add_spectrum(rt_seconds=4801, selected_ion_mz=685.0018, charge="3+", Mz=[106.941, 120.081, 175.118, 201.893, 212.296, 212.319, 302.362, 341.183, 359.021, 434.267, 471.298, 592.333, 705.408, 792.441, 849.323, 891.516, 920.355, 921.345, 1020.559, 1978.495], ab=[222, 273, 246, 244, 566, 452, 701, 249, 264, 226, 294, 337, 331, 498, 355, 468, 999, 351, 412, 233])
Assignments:
y4	434.27
y6 +SA	592.33
y7 +L	705.41
y8 +S	792.44
y9 +V	891.52
y10 +E	1020.56
b8	849.32
b9 +A	920.36
Peptide candidates:
#1 NRM[Oxidation]DSDGGAIEVSLSAISSK (0.90)
Modified residues: oxidation on M3
Mass error: +2.1 ppm
Share of listed intensity explained: 47%
Bonds covered: 8 of 19
Protein match: Probable proline--tRNA ligase, mitochondrial (AIM10, P39965)
Precursor neutral mass: 2051.984 Da
Order not shown by the fragments: N1-G8, S15-A16, I17-K20

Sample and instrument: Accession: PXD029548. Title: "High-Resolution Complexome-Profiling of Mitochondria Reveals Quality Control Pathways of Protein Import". Sample: Saccharomyces cerevisiae. The sample: material: isolated mitochondria; extract: digitonin-solubilised protein complexes, blue native gel slice; fraction: gel slice 113. Peptides were generated by digestion with trypsin. Mass spectrometer: Orbitrap Exploris 480.